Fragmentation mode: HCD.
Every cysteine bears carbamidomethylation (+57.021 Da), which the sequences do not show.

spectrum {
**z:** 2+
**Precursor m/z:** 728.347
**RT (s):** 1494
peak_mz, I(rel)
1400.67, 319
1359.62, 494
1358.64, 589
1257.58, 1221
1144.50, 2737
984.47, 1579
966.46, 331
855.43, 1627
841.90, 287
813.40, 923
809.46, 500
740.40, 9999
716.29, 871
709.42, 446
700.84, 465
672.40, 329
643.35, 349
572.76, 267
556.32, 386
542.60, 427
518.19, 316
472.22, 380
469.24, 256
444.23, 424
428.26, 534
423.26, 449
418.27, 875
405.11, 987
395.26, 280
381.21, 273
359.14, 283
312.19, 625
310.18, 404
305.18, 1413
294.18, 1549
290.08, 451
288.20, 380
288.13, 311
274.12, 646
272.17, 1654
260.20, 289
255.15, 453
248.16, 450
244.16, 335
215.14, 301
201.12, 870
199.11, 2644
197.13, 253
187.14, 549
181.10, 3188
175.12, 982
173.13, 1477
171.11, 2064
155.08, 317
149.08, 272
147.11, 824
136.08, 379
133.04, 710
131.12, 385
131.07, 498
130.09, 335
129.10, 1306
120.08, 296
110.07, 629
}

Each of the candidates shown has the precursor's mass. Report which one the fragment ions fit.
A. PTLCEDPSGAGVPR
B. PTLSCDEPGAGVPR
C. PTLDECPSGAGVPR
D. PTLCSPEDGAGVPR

Answer: A
Number of matched b and y ions: 16 for A, 10 for B, 13 for C and 12 for D.

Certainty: secure
Annotation:
mz,ion
133.04,immonium C(cam)
171.11,a2
175.12,y1
181.10,b2-H2O
187.14,internal TL-CO
197.13,internal VP
199.11,b2
215.14,internal TL
255.15,y2-NH3
272.17,y2
274.12,internal LC
290.08,internal CE
294.18,b3-H2O
312.19,b3
405.11,internal CED
428.26,y4
444.23,a4
469.24,internal PSGAGV
472.22,b4
518.19,internal LCED
556.32,y6
572.76,y11(2+)
643.35,y7
716.29,b6
740.40,y8
855.43,y9
966.46,y10-H2O
984.47,y10
1144.50,y11
1257.58,y12
1358.64,y13